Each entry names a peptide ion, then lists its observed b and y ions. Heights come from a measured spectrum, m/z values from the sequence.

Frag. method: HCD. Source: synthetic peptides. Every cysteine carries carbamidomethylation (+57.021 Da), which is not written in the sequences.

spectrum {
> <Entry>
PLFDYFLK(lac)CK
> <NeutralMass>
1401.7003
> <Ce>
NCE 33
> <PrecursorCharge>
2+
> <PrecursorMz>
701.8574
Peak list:
147.113|13.4% (y1+)
211.144|100.0% (b2+)
358.213|16.3% (b3+)
473.239|26.3% (b4+)
636.303|8.3% (b5+)
783.371|4.4% (b6+)
}

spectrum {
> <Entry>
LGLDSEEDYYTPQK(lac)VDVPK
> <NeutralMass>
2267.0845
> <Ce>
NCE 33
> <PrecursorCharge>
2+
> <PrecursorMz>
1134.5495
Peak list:
147.113|22.8% (y1+)
171.113|16.8% (b2+)
244.166|89.3% (y2+)
343.234|15.6% (y3+)
399.224|28.6% (b4+)
458.261|20.3% (y4+)
557.329|22.0% (y5+)
744.341|9.4% (b7+)
757.445|13.3% (y6+)
859.368|13.5% (b8+)
982.557|100.0% (y8+)
1022.431|8.9% (b9+)
1083.604|49.5% (y9+)
1246.668|38.6% (y10+)
1409.731|11.0% (y11+)
1524.758|17.2% (y12+)
}

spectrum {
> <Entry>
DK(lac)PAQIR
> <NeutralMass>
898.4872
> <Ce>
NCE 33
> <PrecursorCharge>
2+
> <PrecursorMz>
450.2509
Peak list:
175.119|6.6% (y1+)
288.203|1.9% (y2+)
292.679|6.7% (y5++)
316.150|5.1% (b2+)
392.737|0.7% (y6++)
413.203|0.4% (b3+)
416.262|3.5% (y3+)
487.299|8.1% (y4+)
584.352|100.0% (y5+)
}

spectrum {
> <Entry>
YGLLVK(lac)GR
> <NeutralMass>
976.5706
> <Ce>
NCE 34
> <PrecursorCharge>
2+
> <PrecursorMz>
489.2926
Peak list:
175.119|19.9% (y1+)
221.092|39.4% (b2+)
232.140|12.7% (y2+)
266.166|2.1% (y4++)
322.708|3.2% (y5++)
334.176|26.7% (b3+)
402.237|1.2% (b7++)
432.257|45.1% (y3+)
447.260|1.2% (b4+)
531.325|100.0% (y4+)
644.409|96.3% (y5+)
757.493|25.2% (y6+)
814.515|68.9% (y7+)
}

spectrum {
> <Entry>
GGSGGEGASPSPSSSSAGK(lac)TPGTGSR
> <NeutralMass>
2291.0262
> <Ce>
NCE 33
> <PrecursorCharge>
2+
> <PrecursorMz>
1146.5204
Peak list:
175.119|8.4% (y1+)
202.082|3.3% (b3+)
319.172|7.0% (y3+)
477.242|8.5% (y5+)
573.226|6.3% (b8+)
574.294|100.0% (y6+)
660.258|9.1% (b9+)
675.342|37.3% (y7+)
724.852|16.5% (y15++)
816.895|7.8% (y17++)
844.343|5.5% (b11+)
860.411|6.7% (y18++)
875.458|3.9% (y8+)
932.480|24.5% (y9+)
1003.517|16.9% (y10+)
1090.549|20.6% (y11+)
1177.581|16.9% (y12+)
1264.613|17.5% (y13+)
1351.645|8.5% (y14+)
1448.698|73.5% (y15+)
1535.730|12.0% (y16+)
1632.782|98.1% (y17+)
1719.814|29.1% (y18+)
1790.852|5.2% (y19+)
1847.873|6.3% (y20+)
}